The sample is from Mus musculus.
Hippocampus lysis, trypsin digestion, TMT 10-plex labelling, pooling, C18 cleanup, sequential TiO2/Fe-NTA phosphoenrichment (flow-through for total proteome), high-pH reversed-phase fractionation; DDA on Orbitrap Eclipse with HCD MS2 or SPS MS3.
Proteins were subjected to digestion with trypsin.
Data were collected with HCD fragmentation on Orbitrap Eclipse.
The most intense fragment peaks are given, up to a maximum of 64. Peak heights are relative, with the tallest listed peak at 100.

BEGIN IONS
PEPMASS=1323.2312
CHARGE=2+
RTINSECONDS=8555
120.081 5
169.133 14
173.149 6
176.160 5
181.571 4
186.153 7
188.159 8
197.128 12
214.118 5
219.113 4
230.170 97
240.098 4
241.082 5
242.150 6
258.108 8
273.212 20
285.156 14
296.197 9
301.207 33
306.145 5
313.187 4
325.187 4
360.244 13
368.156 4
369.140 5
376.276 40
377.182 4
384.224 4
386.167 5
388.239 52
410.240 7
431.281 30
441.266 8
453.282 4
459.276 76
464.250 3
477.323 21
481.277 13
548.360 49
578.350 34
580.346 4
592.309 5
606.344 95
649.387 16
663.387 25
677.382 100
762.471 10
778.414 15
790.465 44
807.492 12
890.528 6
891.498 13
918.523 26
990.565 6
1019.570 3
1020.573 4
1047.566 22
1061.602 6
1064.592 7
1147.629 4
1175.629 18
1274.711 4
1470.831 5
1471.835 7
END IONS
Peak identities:
376.276	y1+ +K[TMT6plex]
477.323	y2+ +T
548.360	y3+ +A
663.387	y4+ +D
778.414	y5+ +D
891.498	y6+ +I
990.565	y7+ +V
1061.602	y8+ +A
1274.711	y10+ +VN
301.207	b1+ +[TMT6plex]-A
388.239	b2+ +S
459.276	b3+ +A
606.344	b4+ +F
677.382	b5+ +A
790.465	b6+ +L
918.523	b7+ +Q
1047.566	b8+ +E
1175.629	b9+ +Q
441.266	b3-H2O+
273.212	a1+
360.244	a2+
431.281	a3+
578.350	a4+
649.387	a5+
762.471	a6+
890.528	a7+
1019.570	a8+
1147.629	a9+
169.133	internal PV-CO
197.128	internal PV
214.118	internal VN
219.113	internal AF
240.098	internal QE-H2O
242.150	internal LQ
258.108	internal QE
285.156	internal VNA
296.197	internal PVV
306.145	internal SAF
313.187	internal ALQ
325.187	internal QPV
368.156	internal QEQ-H2O
377.182	internal SAFA
384.224	internal VVNA
386.167	internal QEQ
410.240	internal PVVN
481.277	internal PVVNA
580.346	internal PVVNAV
120.081	Imm-F
230.170	cleaved tag
1020.573	a8+ M+1
Proposed peptide: [TMT6plex]-ASAFALQEQPVVNAVIDDATK[TMT6plex] (prob. 0.99)
Modified residues: a TMT 6/10/11-plex tag on the N-terminus and a TMT 6/10/11-plex tag on K21
Elemental formula: C112[13C]8H195N27[15N]2O37
Precursor error: +0.0 ppm
Explained intensity: 93%
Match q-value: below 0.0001
Source protein: Dihydrolipoyllysine-residue succinyltransferase component of 2-oxoglutarate dehydrogenase complex, mitochondrial (Dlst, Q9D2G2)